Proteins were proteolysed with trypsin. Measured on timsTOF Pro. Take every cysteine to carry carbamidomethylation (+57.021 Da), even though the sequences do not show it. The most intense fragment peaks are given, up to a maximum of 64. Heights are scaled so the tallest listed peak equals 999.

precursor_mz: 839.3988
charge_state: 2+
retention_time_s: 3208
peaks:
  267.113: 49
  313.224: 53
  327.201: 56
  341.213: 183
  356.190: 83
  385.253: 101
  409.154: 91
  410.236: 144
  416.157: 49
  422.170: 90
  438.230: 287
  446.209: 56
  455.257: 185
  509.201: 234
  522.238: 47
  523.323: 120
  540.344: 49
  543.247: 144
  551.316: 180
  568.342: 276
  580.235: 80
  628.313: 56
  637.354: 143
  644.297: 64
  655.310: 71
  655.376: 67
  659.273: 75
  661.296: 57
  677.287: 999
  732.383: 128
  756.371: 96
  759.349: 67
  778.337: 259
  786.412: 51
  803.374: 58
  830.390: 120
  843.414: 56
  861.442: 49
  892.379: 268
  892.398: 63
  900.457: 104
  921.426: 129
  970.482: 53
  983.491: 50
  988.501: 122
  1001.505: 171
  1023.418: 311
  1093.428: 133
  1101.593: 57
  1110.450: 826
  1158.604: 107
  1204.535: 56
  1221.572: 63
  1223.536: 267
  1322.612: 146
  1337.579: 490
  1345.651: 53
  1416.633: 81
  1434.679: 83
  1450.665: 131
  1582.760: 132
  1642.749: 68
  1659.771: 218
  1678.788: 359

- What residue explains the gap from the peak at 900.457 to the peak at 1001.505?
  The spacing comes out at 101.048. That corresponds to threonine (T), residue mass 101.048.

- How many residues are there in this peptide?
  The peptide is 16 residues long.

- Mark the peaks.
    677.287 y6
  1110.450 y10
  1337.579 y12
  1023.418 y9
  438.230 b5-NH3
  568.342 b6
  892.379 y8
  1223.536 y11
  778.337 y7
  509.201 y4
  455.257 b5
  341.213 b4
  551.316 b6-NH3
  1001.505 b10
  1093.428 y10-NH3
  1450.665 y13
  830.390 parent-H2O++
  900.457 b9
  422.170 y3
  580.235 y5
  659.273 y6-H2O
  655.376 b7
  327.201 int(VIN)
  313.224 a4
  786.412 b8
  983.491 b10-H2O
  416.157 int(PASC)
  540.344 a6

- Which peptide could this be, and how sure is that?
  * AGVINLSMNTPASCKD: secure

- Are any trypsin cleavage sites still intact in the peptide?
  1 missed: after K15.

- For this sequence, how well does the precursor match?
  -1.9 ppm, based on a calculated m/z of 839.4004.

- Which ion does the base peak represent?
  Identity of m/z 677.287: y6 - the last 6 residues (PASCKD), charge 1+.

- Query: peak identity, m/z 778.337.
  The peak at m/z 778.337 is assigned to y7, which represents the last 7 residues (TPASCKD), charge 1+.